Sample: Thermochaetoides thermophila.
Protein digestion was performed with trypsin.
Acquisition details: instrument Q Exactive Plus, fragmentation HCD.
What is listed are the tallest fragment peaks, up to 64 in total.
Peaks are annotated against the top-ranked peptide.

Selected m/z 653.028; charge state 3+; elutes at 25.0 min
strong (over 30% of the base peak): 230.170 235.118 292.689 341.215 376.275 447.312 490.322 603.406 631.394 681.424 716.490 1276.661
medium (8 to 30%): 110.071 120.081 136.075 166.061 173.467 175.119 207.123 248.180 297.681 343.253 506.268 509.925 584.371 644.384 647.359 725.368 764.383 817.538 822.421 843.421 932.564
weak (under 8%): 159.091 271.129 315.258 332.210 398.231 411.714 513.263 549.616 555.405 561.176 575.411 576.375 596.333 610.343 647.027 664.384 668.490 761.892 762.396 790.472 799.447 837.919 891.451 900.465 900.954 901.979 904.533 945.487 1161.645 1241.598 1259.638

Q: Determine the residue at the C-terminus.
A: Residue: lysine (K).

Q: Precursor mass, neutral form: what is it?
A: Applying (m/z − 1.00728) × 3 yields 1956.062 Da.

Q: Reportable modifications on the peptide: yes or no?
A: Affirmative: a TMT 6/10/11-plex tag on the N-terminus and a TMT 6/10/11-plex tag on K13.

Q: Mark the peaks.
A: [(447.312, "y2"), (341.215, "y4++"), (292.689, "y3++"), (603.406, "b3"), (1276.661, "b9"), (376.275, "y1"), (681.424, "y4"), (716.490, "b4"), (230.170, "tag ion"), (490.322, "b2"), (235.118, "internal PH"), (584.371, "y3"), (932.564, "b6"), (343.253, "b1"), (110.071, "imm. H"), (817.538, "b5"), (120.081, "imm. F"), (647.359, "p-NH3+++"), (207.123, "internal PH-CO"), (315.258, "a1"), (1259.638, "b9-NH3"), (575.411, "a3"), (513.263, "y7++"), (647.027, "p-H2O+++"), (1241.598, "y9")]

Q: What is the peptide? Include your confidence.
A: {"[TMT6plex]-LFIITDNDDPHAK[TMT6plex]": "99%"}